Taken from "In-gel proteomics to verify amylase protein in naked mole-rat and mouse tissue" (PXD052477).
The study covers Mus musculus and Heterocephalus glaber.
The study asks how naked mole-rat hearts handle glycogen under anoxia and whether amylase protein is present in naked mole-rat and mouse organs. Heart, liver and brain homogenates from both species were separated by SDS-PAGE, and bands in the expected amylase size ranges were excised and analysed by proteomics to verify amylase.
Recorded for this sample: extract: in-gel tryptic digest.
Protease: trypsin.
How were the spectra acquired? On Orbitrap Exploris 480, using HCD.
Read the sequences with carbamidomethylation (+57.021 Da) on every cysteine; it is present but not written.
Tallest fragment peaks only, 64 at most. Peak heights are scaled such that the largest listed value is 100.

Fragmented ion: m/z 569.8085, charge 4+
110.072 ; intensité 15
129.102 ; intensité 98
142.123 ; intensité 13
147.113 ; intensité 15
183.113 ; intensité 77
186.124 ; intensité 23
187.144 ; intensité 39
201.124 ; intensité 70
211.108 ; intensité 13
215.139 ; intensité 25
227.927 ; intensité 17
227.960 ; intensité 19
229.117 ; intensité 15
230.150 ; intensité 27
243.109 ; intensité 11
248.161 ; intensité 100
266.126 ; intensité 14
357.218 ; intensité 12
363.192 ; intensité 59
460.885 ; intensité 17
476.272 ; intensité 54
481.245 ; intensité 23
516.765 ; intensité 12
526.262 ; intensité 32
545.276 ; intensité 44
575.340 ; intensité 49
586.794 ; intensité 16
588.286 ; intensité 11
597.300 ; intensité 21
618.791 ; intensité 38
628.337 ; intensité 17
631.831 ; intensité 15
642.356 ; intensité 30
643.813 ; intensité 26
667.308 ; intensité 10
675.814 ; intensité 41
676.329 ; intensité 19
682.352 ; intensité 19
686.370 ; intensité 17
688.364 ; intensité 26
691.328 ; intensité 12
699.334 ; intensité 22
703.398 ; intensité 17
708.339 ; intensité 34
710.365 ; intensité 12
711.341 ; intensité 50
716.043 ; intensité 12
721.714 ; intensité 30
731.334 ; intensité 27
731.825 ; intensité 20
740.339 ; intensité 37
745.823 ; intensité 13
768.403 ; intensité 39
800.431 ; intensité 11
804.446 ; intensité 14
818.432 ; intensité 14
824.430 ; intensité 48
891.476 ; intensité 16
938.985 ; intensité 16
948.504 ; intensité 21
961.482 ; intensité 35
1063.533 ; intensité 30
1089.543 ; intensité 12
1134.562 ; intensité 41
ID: ITGKNQVTATKADGSTQVIDTK
Estimated probability: 0.99
Modifications: none
Molecular formula: C95H166N28O36
Calculated monoisotopic mass: 2275.2020 Da
Mass error: +1.3 ppm
Bonds covered: 18 of 21
Protein: Dihydrolipoyl dehydrogenase, mitochondrial (Dld, O08749)
Protein positions: 156-177
Precursor neutral mass: 2275.205 Da
Ions assigned: 129.102 y(1)-H2O; 147.113 y(1); 187.144 a(2); 215.139 b(2); 230.150 y(2)-H2O; 248.161 y(2); 363.192 y(3); 476.272 y(4); 575.340 y(5); 631.831 y(12)^2; 642.356 b(6); 682.352 y(13)^2; 686.370 y(6)-NH3; 703.398 y(6); 721.714 y(21)^3; 768.403 y(15)^2; 804.446 y(7); 891.476 y(8); 938.985 y(18)^2; 948.504 y(9); 1063.533 y(10); 1134.562 y(11)
Probably co-isolated: EVENM(+15.99)GAHLNAYSTR (3+, m/z 569.93): 229.117 b(2); 526.262 y(4); 597.300 y(5); 711.341 y(6); 824.430 y(7); 961.482 y(8); 1089.543 y(10)